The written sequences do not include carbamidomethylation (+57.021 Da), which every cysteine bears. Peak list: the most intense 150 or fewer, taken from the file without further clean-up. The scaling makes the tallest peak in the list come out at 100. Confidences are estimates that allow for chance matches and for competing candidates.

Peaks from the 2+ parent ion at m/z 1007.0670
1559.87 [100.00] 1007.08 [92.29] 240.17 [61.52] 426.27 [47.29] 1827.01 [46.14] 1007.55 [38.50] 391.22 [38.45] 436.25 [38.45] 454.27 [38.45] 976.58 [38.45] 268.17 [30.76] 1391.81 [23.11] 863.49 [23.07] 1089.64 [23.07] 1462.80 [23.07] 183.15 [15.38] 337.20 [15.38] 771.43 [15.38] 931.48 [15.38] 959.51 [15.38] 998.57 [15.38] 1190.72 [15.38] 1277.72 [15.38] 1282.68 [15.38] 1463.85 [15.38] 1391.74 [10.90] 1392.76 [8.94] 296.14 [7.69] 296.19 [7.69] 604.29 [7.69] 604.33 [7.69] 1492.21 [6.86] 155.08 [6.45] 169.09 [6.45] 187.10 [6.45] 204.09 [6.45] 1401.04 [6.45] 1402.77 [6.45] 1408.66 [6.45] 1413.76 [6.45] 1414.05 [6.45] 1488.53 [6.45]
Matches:
* SVGPIPANSTLLFDVELLK, fairly confident
Theoretical neutral mass: 2012.1194 Da; Matched intensity: 51%; Cleavages seen: 8 of 18; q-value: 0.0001; Measured neutral mass: 2012.119 Da; Residues the ladder does not order: S1-V2, G3-I5, A7-N8, F13-K19
Peaks accounted for: 155.08 [GP internal], 169.09 [b2-H2O+], 268.17 [GPI internal], 426.27 [a5+], 436.25 [b5-H2O+], 454.27 [b5+], 771.43 [y14-H2O++], 863.49 [y7+], 976.58 [y8+], 998.57 [p-NH3++], 1089.64 [y9+], 1190.72 [y10+], 1277.72 [y11+], 1462.80 [y13+], 1559.87 [y14+], 1827.01 [y17+]

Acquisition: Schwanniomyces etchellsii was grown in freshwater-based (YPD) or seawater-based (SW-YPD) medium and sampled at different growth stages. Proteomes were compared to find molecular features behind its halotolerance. Recorded for this sample: organism: Schwanniomyces etchellsii; strain: CECT 11406; material: yeast cells. The sample was digested using trypsin. Instrument of acquisition: TripleTOF 6600+.